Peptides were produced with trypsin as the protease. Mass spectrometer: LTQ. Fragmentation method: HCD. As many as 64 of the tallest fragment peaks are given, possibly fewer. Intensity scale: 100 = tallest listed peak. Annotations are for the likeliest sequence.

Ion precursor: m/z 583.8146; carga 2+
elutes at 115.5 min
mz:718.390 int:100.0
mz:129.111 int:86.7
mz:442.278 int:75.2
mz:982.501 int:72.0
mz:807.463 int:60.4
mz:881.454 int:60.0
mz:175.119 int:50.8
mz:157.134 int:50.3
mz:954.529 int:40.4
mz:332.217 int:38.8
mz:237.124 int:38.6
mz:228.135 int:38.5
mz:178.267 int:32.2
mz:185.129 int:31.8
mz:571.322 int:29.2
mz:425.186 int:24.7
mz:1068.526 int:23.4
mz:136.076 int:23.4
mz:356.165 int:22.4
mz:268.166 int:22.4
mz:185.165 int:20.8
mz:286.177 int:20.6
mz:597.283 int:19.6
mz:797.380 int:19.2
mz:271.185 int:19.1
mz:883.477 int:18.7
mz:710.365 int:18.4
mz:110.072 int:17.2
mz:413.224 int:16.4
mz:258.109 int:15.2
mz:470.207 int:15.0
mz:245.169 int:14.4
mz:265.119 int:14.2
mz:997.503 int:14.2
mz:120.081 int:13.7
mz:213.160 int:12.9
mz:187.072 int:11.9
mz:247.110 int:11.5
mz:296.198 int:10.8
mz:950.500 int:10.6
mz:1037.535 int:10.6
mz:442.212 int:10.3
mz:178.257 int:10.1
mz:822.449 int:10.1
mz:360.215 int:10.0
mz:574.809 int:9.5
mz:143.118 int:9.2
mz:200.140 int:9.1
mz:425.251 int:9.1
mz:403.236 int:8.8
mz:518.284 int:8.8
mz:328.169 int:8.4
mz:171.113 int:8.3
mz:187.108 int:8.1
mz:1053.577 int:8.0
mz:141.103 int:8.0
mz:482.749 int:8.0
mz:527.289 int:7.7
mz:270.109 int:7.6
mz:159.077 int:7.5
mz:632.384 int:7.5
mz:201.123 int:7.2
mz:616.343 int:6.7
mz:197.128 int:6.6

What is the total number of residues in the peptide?
It contains 10 residues.

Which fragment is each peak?
175.12	y1 +R
442.28	y4 +PGL
571.32	y5 +E
718.39	y6 +F
881.45	y7 +Y
982.50	y8 +T
185.13	b2 +AL
286.18	b3 +T
425.25	y4-NH3
482.75	y8-H2O++
268.17	b3-H2O
157.13	a2
574.81	prec-H2O++
120.08	Imm-F
136.08	Imm-Y

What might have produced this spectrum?
- ALTYFEPGLR | 0.99

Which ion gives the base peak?
The ion at m/z 718.390 is y6, corresponding to the last 6 residues (FEPGLR), charge 1+.

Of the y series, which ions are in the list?
y1, y4, y5, y6, y7 and y8.